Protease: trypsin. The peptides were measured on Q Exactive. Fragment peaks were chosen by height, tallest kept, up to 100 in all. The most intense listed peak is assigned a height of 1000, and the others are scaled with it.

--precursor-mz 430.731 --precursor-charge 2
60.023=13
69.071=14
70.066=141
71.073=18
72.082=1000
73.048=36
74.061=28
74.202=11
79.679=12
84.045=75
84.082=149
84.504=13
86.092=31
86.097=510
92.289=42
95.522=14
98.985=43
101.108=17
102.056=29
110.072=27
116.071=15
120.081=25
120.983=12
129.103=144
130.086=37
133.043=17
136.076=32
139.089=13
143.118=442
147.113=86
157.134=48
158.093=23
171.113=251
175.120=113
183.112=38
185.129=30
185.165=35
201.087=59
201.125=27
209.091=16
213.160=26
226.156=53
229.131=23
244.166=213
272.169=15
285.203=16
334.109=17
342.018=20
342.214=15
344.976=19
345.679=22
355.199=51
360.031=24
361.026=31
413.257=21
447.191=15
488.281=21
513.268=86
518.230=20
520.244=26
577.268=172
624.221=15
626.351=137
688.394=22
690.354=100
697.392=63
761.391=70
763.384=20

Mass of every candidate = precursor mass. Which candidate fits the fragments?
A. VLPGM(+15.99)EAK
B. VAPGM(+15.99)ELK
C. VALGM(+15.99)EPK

Answer: C
Count of matched b and y ions: 3 for A, 5 for B and 8 for C.

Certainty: secure, 99%
Peak identities: {"imm P": 70.066, "imm V": 72.082, "imm E-H2O": 84.045, "imm K-NH3": 84.082, "imm L/I": 86.097, "imm K": 101.108, "imm E": 102.056, "y1-H2O": 129.103, "y1-NH3": 130.086, "a2": 143.118, "y1": 147.113, "int(AL-CO)": 157.134, "b2": 171.113, "int(AL)": 185.129, "y2-H2O": 226.156, "y2": 244.166, "int(GM(+15.99)E)": 334.109, "y6²⁺": 345.679, "y3-H2O": 355.199, "int(LGM(+15.99)E)": 447.191, "y5-CH4SO": 513.268, "y4": 520.244, "y5": 577.268, "y6-CH4SO": 626.351, "y6": 690.354, "y7-CH4SO": 697.392, "y7": 761.391}